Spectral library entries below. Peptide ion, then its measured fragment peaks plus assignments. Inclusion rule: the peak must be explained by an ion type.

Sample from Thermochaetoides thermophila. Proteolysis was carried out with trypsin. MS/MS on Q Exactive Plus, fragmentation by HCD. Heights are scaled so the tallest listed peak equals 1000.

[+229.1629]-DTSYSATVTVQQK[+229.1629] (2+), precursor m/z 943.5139
pic 935.008 intensité 1000 (precursor-NH3²⁺)
pic 632.391 intensité 947 (y3)
pic 230.170 intensité 936 (whole tag)
pic 832.508 intensité 900 (y5)
pic 376.275 intensité 665 (y1)
pic 955.454 intensité 633 (b7)
pic 934.511 intensité 630 (precursor-H2O²⁺)
pic 504.333 intensité 558 (y2)
pic 345.196 intensité 554 (b1)
pic 854.409 intensité 538 (b6)
pic 1190.691 intensité 532 (y9)
pic 696.337 intensité 498 (b4)
pic 1032.624 intensité 475 (y7)
pic 533.275 intensité 471 (b3)
pic 1054.523 intensité 463 (b8)
pic 1155.571 intensité 450 (b9)
pic 783.371 intensité 450 (b5)
pic 731.460 intensité 409 (y4)
pic 1103.660 intensité 366 (y8)
pic 931.574 intensité 357 (y6)
pic 1036.511 intensité 292 (b8-H2O)
pic 446.243 intensité 271 (b2)
pic 1236.632 intensité 261 (b10-H2O)
pic 668.343 intensité 257 (a4)
pic 937.446 intensité 257 (b7-H2O)
pic 1254.642 intensité 221 (b10)
pic 1137.564 intensité 214 (b9-H2O)
pic 1353.749 intensité 202 (y10)
pic 1382.700 intensité 199 (b11)
pic 1440.782 intensité 166 (y11)
pic 1542.836 intensité 163 (y12 iso1)
pic 1541.829 intensité 155 (y12)
pic 615.365 intensité 143 (y3-NH3)
pic 836.397 intensité 134 (b6-H2O)
pic 418.248 intensité 123 (a2)
pic 1511.759 intensité 111 (b12 iso1)
pic 755.375 intensité 109 (a5)
pic 505.282 intensité 100 (a3)
pic 1510.756 intensité 100 (b12)
pic 927.461 intensité 84 (a7)
pic 1026.526 intensité 83 (a8)
pic 515.265 intensité 77 (b3-H2O)
pic 765.358 intensité 63 (b5-H2O)
pic 678.328 intensité 59 (b4-H2O)
Assignment confidence: high, 99%

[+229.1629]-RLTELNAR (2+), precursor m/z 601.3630
pic 592.850 intensité 1000 (precursor-NH3²⁺)
pic 175.118 intensité 170 (y1)
pic 816.457 intensité 130 (y7)
pic 230.170 intensité 111 (whole tag)
pic 592.354 intensité 98 (precursor-H2O²⁺)
pic 999.615 intensité 86 (a7)
pic 473.282 intensité 81 (y4)
pic 729.446 intensité 65 (b4)
pic 386.270 intensité 61 (b1)
pic 1027.601 intensité 58 (b7)
pic 712.418 intensité 48 (b4-NH3)
pic 956.570 intensité 32 (b6)
pic 158.092 intensité 30 (y1-NH3)
pic 703.372 intensité 28 (y6)
pic 478.789 intensité 28 (b6²⁺)
pic 112.086 intensité 26 (imm(R-NH3))
pic 939.540 intensité 23 (b6-NH3)
Assignment confidence: fairly high, 90%

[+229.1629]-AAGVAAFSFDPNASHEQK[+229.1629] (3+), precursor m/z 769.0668
pic 1166.601 intensité 1000 (b10)
pic 570.303 intensité 956 (y8²⁺)
pic 670.407 intensité 682 (b6)
pic 633.376 intensité 483 (y3)
pic 599.370 intensité 457 (b5)
pic 1139.597 intensité 452 (y8)
pic 504.333 intensité 398 (y2)
pic 120.080 intensité 388 (imm(F))
pic 817.476 intensité 365 (b7)
pic 857.466 intensité 354 (y5)
pic 230.169 intensité 326 (whole tag)
pic 376.275 intensité 323 (y1)
pic 528.333 intensité 283 (b4)
pic 904.507 intensité 280 (b8)
pic 385.720 intensité 196 (y4²⁺)
pic 110.071 intensité 190 (imm(H))
pic 928.502 intensité 183 (y6)
pic 212.103 intensité 149 (int(PN))
pic 429.236 intensité 124 (y5²⁺)
pic 301.206 intensité 116 (b1)
pic 464.755 intensité 114 (y6²⁺)
pic 283.139 intensité 108 (int(PNA))
pic 1042.548 intensité 107 (y7)
pic 763.396 intensité 106 (precursor-NH3³⁺)
pic 886.500 intensité 105 (b8-H2O)
pic 561.792 intensité 105 (y8-NH3²⁺)
pic 561.296 intensité 99 (y8-H2O²⁺)
pic 521.776 intensité 93 (y7²⁺)
pic 1051.573 intensité 91 (b9)
pic 1033.565 intensité 88 (b9-H2O)
pic 1254.627 intensité 84 (y9)
pic 372.243 intensité 81 (b2)
pic 429.265 intensité 67 (b3)
pic 627.815 intensité 66 (y9²⁺)
pic 500.339 intensité 64 (a4)
pic 350.133 intensité 62 (int(SFD))
pic 1122.572 intensité 58 (y8-NH3)
pic 370.171 intensité 58 (int(PNAS))
Assignment confidence: high, 99%

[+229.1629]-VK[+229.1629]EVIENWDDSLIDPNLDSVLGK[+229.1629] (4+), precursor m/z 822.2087
pic 546.380 intensité 1000 (y3)
pic 433.296 intensité 978 (y2)
pic 1058.070 intensité 900 (b14²⁺)
pic 887.473 intensité 652 (b11²⁺)
pic 944.015 intensité 532 (b12²⁺)
pic 843.957 intensité 420 (b10²⁺)
pic 878.469 intensité 369 (b11-H2O²⁺)
pic 935.011 intensité 360 (b12-H2O²⁺)
pic 1000.560 intensité 318 (b13²⁺)
pic 847.505 intensité 257 (y6)
pic 212.102 intensité 244 (int(PN))
pic 786.445 intensité 239 (b9²⁺)
pic 440.213 intensité 224 (int(IDPN))
pic 376.275 intensité 213 (y1)
pic 732.481 intensité 213 (y5)
pic 635.892 intensité 171 (b7²⁺)
pic 645.448 intensité 138 (y4)
pic 230.170 intensité 124 (whole tag)
pic 1049.563 intensité 120 (b14-NH3²⁺)
pic 728.931 intensité 117 (b8²⁺)
pic 325.186 intensité 85 (int(PNL))
pic 514.348 intensité 77 (b5²⁺)
pic 578.869 intensité 76 (b6²⁺)
pic 1049.063 intensité 74 (b14-H2O²⁺)
pic 1171.689 intensité 70 (y9)
pic 1027.693 intensité 66 (b5)
pic 327.130 intensité 64 (int(DPN))
pic 1163.619 intensité 56 (b16²⁺)
pic 527.245 intensité 47 (int(PNLDS))
pic 914.608 intensité 40 (b4)
pic 159.091 intensité 38 (imm(W))
Assignment confidence: high, 99%

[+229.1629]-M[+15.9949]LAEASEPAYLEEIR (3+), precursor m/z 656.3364
pic 990.524 intensité 1000 (y8)
pic 822.435 intensité 501 (y6)
pic 690.368 intensité 370 (b4)
pic 893.471 intensité 341 (y7)
pic 659.371 intensité 271 (y5)
pic 136.075 intensité 267 (imm(Y))
pic 977.479 intensité 255 (b7)
pic 761.405 intensité 237 (b5)
pic 830.427 intensité 226 (b6-H2O)
pic 561.324 intensité 203 (b3)
pic 169.097 intensité 188 (int(PA))
pic 546.286 intensité 179 (y4)
pic 913.481 intensité 179 (b7-CH4SO)
pic 490.288 intensité 171 (b2)
pic 848.436 intensité 155 (b6)
pic 288.202 intensité 150 (y2)
pic 495.765 intensité 143 (y8²⁺)
pic 141.102 intensité 126 (int(PA-CO))
pic 626.369 intensité 122 (b4-CH4SO)
pic 784.438 intensité 113 (b6-CH4SO)
pic 697.406 intensité 108 (b5-CH4SO)
pic 230.170 intensité 101 (whole tag)
pic 199.071 intensité 88 (int(SE-H2O))
pic 175.118 intensité 88 (y1)
pic 417.245 intensité 85 (y3)
pic 332.159 intensité 75 (int(PAY))
pic 377.204 intensité 62 (b1)
pic 959.468 intensité 59 (b7-H2O)
pic 497.327 intensité 47 (b3-CH4SO)
pic 217.081 intensité 44 (int(SE))
pic 949.482 intensité 43 (a7)
pic 973.500 intensité 41 (y8-NH3)
pic 1206.601 intensité 40 (y10)
pic 1119.562 intensité 38 (y9)
pic 703.327 intensité 34 (int(PAYLEE))
Assignment confidence: high, 99%